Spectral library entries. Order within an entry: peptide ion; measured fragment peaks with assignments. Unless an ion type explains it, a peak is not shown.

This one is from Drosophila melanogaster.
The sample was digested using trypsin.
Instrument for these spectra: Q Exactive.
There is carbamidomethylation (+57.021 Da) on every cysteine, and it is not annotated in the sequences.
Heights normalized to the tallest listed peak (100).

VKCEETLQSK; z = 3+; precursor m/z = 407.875
m/z = 995.452, rel = 4.94, id = y8 13C | m/z = 994.443, rel = 4.32, id = y8 | m/z = 976.439, rel = 4.87, id = y8-H2O |
m/z = 816.409, rel = 4.07, id = y7-H2O | m/z = 729.323, rel = 4.15, id = b6-H2O | m/z = 705.376, rel = 3.99, id = y6 |
m/z = 687.370, rel = 4.76, id = y6-H2O | m/z = 576.337, rel = 18.36, id = y5 | m/z = 561.777, rel = 17.68, id = y9²⁺ |
m/z = 552.766, rel = 12.50, id = y9-H2O²⁺ | m/z = 547.216, rel = 6.95, id = int(KCEE) | m/z = 499.238, rel = 6.55, id = b4-H2O |
m/z = 475.286, rel = 25.95, id = y4 | m/z = 419.124, rel = 9.38, id = int(CEE) | m/z = 374.172, rel = 3.50, id = b6²⁺ |
m/z = 362.202, rel = 19.58, id = y3 | m/z = 345.174, rel = 27.12, id = y3-NH3 | m/z = 344.192, rel = 20.79, id = y3-H2O |
m/z = 234.144, rel = 31.03, id = y2 | m/z = 228.170, rel = 4.23, id = b2 | m/z = 216.134, rel = 6.81, id = y2-H2O |
m/z = 147.113, rel = 24.43, id = y1 | m/z = 133.043, rel = 8.84, id = immonium C(cam) | m/z = 130.086, rel = 19.71, id = y1-NH3 |
m/z = 129.102, rel = 100.00, id = y1-H2O | m/z = 102.055, rel = 24.40, id = immonium E | m/z = 101.107, rel = 5.53, id = immonium K |
m/z = 101.071, rel = 9.51, id = immonium Q | m/z = 86.097, rel = 66.06, id = immonium L/I
Probability: 99%

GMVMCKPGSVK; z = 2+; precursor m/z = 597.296
m/z = 1005.525, rel = 35.16, id = y9 | m/z = 906.452, rel = 89.65, id = y8 | m/z = 889.428, rel = 9.80, id = y8-NH3 |
m/z = 775.411, rel = 54.44, id = y7 | m/z = 615.386, rel = 24.67, id = y6 | m/z = 503.264, rel = 29.93, id = y9²⁺ |
m/z = 487.285, rel = 76.66, id = y5 | m/z = 469.276, rel = 9.64, id = y5-H2O | m/z = 453.729, rel = 43.65, id = y8²⁺ |
m/z = 388.209, rel = 8.20, id = y7²⁺ | m/z = 341.178, rel = 7.32, id = int(PGSV) | m/z = 292.076, rel = 7.83, id = int(MC) |
m/z = 289.133, rel = 16.22, id = int(CK) | m/z = 288.136, rel = 46.04, id = b3 | m/z = 246.181, rel = 6.05, id = y2 |
m/z = 231.116, rel = 6.02, id = int(MV) | m/z = 203.121, rel = 21.83, id = int(MV-CO) | m/z = 189.069, rel = 100.00, id = b2 |
m/z = 161.074, rel = 56.49, id = a2 | m/z = 147.112, rel = 33.64, id = y1 | m/z = 133.042, rel = 8.89, id = immonium C(cam) |
m/z = 130.086, rel = 19.20, id = y1-NH3 | m/z = 129.102, rel = 62.84, id = y1-H2O | m/z = 104.053, rel = 11.58, id = immonium M |
m/z = 84.081, rel = 29.64, id = immonium K-NH3
Probability: 99%

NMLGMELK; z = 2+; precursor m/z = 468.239
m/z = 690.387, rel = 75.66, id = y6 | m/z = 577.302, rel = 83.90, id = y5 | m/z = 520.280, rel = 10.41, id = y4 |
m/z = 431.195, rel = 18.38, id = int(LGME) | m/z = 389.241, rel = 9.56, id = y3 | m/z = 371.231, rel = 17.77, id = y3-H2O |
m/z = 359.174, rel = 7.40, id = b3 | m/z = 318.113, rel = 28.67, id = int(GME) | m/z = 260.197, rel = 42.75, id = y2 |
m/z = 246.091, rel = 37.01, id = b2 | m/z = 242.186, rel = 9.40, id = y2-H2O | m/z = 229.065, rel = 14.25, id = b2-NH3 |
m/z = 218.096, rel = 73.01, id = a2 | m/z = 147.113, rel = 45.43, id = y1 | m/z = 130.086, rel = 22.04, id = y1-NH3 |
m/z = 129.102, rel = 62.27, id = y1-H2O | m/z = 104.053, rel = 37.41, id = immonium M | m/z = 87.056, rel = 19.06, id = a1 |
m/z = 86.097, rel = 100.00, id = immonium L/I | m/z = 84.081, rel = 35.73, id = immonium K-NH3 | m/z = 84.045, rel = 8.46, id = immonium E-H2O
Probability: 99%

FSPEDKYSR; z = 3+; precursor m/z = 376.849
m/z = 797.377, rel = 18.46, id = y6 | m/z = 779.369, rel = 2.46, id = y6-H2O | m/z = 668.334, rel = 19.37, id = y5 |
m/z = 651.311, rel = 1.67, id = y5-NH3 | m/z = 553.309, rel = 10.71, id = y4 | m/z = 491.234, rel = 10.18, id = y8²⁺ |
m/z = 482.228, rel = 2.67, id = y8-H2O²⁺ | m/z = 447.718, rel = 31.76, id = y7²⁺ | m/z = 438.715, rel = 1.85, id = y7-H2O²⁺ |
m/z = 425.213, rel = 11.61, id = y3 | m/z = 399.191, rel = 2.50, id = y6²⁺ | m/z = 390.186, rel = 9.34, id = y6-H2O²⁺ |
m/z = 342.128, rel = 5.33, id = int(PED) | m/z = 334.671, rel = 3.24, id = y5²⁺ | m/z = 298.814, rel = 5.09, id = y7³⁺ |
m/z = 277.157, rel = 2.48, id = y4²⁺ | m/z = 262.151, rel = 5.02, id = y2 | m/z = 244.129, rel = 1.48, id = int(DK) |
m/z = 235.107, rel = 6.37, id = b2 | m/z = 227.102, rel = 8.25, id = int(PE) | m/z = 207.112, rel = 26.12, id = a2 |
m/z = 199.107, rel = 11.67, id = int(PE-CO) | m/z = 185.091, rel = 3.34, id = int(SP) | m/z = 175.119, rel = 7.00, id = y1 |
m/z = 167.081, rel = 2.02, id = int(SP-H2O) | m/z = 157.097, rel = 6.87, id = int(SP-CO) | m/z = 136.075, rel = 2.35, id = immonium Y |
m/z = 120.081, rel = 100.00, id = immonium F | m/z = 112.087, rel = 1.22, id = immonium R-NH3 | m/z = 102.055, rel = 3.82, id = immonium E |
m/z = 88.040, rel = 1.09, id = immonium D | m/z = 84.081, rel = 9.94, id = immonium K-NH3 | m/z = 84.045, rel = 3.24, id = immonium E-H2O
Probability: 99%